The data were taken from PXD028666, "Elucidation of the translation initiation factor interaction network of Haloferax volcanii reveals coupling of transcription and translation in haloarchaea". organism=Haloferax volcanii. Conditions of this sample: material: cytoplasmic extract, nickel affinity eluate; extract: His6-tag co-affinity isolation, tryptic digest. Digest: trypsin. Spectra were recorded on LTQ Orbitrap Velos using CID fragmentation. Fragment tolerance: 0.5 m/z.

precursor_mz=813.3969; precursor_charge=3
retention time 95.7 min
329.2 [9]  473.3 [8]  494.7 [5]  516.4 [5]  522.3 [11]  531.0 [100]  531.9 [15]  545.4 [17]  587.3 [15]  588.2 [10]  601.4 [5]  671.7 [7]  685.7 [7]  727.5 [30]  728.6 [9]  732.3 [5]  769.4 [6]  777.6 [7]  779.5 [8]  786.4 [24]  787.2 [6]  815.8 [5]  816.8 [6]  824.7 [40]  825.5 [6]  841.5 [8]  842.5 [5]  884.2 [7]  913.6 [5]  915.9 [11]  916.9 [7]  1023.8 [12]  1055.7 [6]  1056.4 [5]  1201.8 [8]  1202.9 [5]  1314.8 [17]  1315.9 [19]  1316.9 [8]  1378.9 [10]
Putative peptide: RGDTDRMLDLPVYDLM(ox)TSPAR, 90%
Error: -1.7 ppm
Order not shown by the fragments: R1-D3, T4-D5, R6-L8, P11-V12, Y13-D14, L15-R21
Peaks accounted for:
ion	m/z
b3+	329.2
b8++	473.3
b9++	531.0
b5+	545.4
b10++	587.3
b12++	685.7
b14++	824.7
y18++	1055.7
y12+	1378.9